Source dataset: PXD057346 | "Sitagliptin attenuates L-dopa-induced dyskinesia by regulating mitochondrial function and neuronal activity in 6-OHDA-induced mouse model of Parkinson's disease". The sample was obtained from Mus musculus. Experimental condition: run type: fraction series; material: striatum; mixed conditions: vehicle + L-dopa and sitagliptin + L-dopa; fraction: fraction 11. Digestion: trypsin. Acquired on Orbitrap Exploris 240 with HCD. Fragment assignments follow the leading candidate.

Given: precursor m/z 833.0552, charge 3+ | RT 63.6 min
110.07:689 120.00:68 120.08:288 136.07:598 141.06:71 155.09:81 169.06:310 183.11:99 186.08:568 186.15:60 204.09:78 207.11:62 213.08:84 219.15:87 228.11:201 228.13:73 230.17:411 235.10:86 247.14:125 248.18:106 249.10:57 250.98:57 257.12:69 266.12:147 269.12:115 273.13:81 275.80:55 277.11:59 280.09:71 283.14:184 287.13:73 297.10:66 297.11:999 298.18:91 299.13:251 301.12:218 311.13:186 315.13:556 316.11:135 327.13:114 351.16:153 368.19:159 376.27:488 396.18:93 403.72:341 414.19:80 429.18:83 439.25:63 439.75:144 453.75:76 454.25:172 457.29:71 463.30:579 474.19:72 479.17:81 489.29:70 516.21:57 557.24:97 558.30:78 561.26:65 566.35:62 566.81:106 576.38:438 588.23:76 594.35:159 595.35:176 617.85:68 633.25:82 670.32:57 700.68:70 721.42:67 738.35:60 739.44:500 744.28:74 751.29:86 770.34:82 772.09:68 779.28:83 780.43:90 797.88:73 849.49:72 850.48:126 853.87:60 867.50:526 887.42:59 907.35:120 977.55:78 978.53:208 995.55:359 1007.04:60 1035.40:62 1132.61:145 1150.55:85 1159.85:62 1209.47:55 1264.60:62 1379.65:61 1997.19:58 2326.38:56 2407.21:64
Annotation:
297.11  b3-H2O
110.07  imm. H
136.07  imm. Y
463.30  y2
186.08  internal GQ
315.13  b3
867.50  y5
739.44  y4
376.27  y1
576.38  y3
230.17  intact tag
995.55  y6
169.06  b2-H2O
120.08  imm. F
299.13  internal YY-CO
301.12  internal YH
978.53  y6-NH3
311.13  internal FY
283.14  internal FY-CO
266.12  internal HQ
1132.61  y7
316.11  internal AED
850.48  y5-NH3
247.14  internal VF
327.13  internal YY
566.81  y7(2+)
557.24  internal YHQQ
396.18  b4-H2O
219.15  internal VF-CO
235.10  internal YA
429.18  internal YHQ
273.13  internal YH-CO
479.17  internal YAED
414.19  b4
558.30  y7-NH3(2+)
977.55  y6-H2O
228.13  internal QV
287.13  a3
474.19  internal FYY
849.49  y5-H2O
257.12  internal QQ
561.26  b5
207.11  internal YA-CO
887.42  y12(2+)
Top candidate: EGQVFYYAEDYHQQYLSK(tmt)
P(correct): 0.99
Could also be: -
Modifications: a TMT 6/10/11-plex tag on K18; Elemental formula: C113[13C]4H162N25[15N]O35; Error: -14.5 ppm; Share of listed intensity explained: 68%; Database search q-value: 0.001; Residues the ladder does not order: E1-Q3, Y7-Y11